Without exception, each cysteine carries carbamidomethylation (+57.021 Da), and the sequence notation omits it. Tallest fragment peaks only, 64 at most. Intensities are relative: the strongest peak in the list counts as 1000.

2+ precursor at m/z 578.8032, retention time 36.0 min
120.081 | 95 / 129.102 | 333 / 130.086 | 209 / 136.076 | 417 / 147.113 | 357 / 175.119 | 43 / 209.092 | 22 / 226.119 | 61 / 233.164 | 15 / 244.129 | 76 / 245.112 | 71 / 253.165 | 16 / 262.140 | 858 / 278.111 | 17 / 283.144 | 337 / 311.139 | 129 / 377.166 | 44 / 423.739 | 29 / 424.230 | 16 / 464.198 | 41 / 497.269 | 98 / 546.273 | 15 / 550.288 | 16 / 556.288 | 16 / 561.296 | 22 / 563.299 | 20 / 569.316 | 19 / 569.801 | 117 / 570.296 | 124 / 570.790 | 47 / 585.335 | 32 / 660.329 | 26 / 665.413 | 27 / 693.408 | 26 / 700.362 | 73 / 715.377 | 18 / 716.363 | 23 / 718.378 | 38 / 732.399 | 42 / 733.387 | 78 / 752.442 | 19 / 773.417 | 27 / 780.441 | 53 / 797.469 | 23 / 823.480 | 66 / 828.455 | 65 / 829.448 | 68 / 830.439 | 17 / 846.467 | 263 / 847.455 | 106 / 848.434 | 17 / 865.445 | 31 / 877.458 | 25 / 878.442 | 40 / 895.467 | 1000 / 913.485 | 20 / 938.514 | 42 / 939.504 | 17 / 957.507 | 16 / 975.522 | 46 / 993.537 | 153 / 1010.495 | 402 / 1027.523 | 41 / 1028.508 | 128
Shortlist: {"YFLRLSDDK": "high"}
PTMs: none | Theoretical neutral mass: 1155.5924 Da | Precursor error: -0.5 ppm | Matched intensity: 84% | Bond coverage: 7 of 8 | Observed mass: 1155.592 Da
Ion assignments:
120.081 | 95 "immonium F" / 129.102 | 333 "y1-H2O" / 130.086 | 209 "y1-NH3" / 136.076 | 417 "immonium Y" / 147.113 | 357 "y1" / 175.119 | 43 "unknown" / 209.092 | 22 "unknown" / 226.119 | 61 "unknown" / 233.164 | 15 "unknown" / 244.129 | 76 "y2-H2O" / 245.112 | 71 "y2-NH3" / 253.165 | 16 "unknown" / 262.140 | 858 "y2" / 278.111 | 17 "unknown" / 283.144 | 337 "a2" / 311.139 | 129 "b2" / 377.166 | 44 "y3" / 423.739 | 29 "y7++" / 424.230 | 16 "unknown" / 464.198 | 41 "y4" / 497.269 | 98 "y8++" / 546.273 | 15 "unknown" / 550.288 | 16 "unknown" / 556.288 | 16 "unknown" / 561.296 | 22 "unknown" / 563.299 | 20 "b4-NH3" / 569.316 | 19 "unknown" / 569.801 | 117 "prec-H2O++" / 570.296 | 124 "prec-NH3++" / 570.790 | 47 "unknown" / 585.335 | 32 "unknown" / 660.329 | 26 "unknown" / 665.413 | 27 "a5" / 693.408 | 26 "b5" / 700.362 | 73 "unknown" / 715.377 | 18 "y6-H2O" / 716.363 | 23 "y6-NH3" / 718.378 | 38 "unknown" / 732.399 | 42 "unknown" / 733.387 | 78 "y6" / 752.442 | 19 "a6" / 773.417 | 27 "unknown" / 780.441 | 53 "b6" / 797.469 | 23 "unknown" / 823.480 | 66 "unknown" / 828.455 | 65 "y7-H2O" / 829.448 | 68 "y7-NH3" / 830.439 | 17 "unknown" / 846.467 | 263 "y7" / 847.455 | 106 "unknown" / 848.434 | 17 "unknown" / 865.445 | 31 "unknown" / 877.458 | 25 "b7-H2O" / 878.442 | 40 "b7-NH3" / 895.467 | 1000 "b7" / 913.485 | 20 "unknown" / 938.514 | 42 "unknown" / 939.504 | 17 "unknown" / 957.507 | 16 "unknown" / 975.522 | 46 "y8-H2O" / 993.537 | 153 "y8" / 1010.495 | 402 "b8" / 1027.523 | 41 "unknown" / 1028.508 | 128 "unknown"

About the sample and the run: Conditions of this sample: run type: standard. Peptide fragmentation: HCD. No biological sample was used; the peptides were synthesised.